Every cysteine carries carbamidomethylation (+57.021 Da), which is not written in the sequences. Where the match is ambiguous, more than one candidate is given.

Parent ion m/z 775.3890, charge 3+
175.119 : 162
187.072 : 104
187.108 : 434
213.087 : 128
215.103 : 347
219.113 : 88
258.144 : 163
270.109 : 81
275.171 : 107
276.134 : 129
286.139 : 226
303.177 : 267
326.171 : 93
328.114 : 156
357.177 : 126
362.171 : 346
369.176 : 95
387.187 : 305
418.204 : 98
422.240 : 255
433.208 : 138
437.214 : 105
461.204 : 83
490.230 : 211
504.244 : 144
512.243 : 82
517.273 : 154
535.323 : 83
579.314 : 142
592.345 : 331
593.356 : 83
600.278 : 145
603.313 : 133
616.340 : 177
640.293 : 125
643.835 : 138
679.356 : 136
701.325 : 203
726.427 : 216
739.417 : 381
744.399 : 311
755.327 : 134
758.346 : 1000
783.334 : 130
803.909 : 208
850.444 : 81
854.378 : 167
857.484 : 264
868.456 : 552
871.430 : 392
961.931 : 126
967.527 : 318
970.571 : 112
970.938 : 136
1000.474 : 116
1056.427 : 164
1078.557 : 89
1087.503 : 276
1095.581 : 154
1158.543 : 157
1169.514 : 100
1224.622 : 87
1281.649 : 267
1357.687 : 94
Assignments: none made
Sequence: unknown
Measured neutral mass: 2323.145 Da

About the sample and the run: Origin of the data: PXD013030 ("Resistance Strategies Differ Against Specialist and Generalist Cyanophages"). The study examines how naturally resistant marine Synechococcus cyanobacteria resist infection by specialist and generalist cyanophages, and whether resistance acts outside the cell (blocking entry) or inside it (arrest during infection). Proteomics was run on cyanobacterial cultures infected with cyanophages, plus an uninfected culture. Experimental condition: organism: Synechococcus; treatment: cyanophage infection. Enzyme: trypsin. The peptide ions were fragmented by HCD; the mass spectrometer was Q Exactive.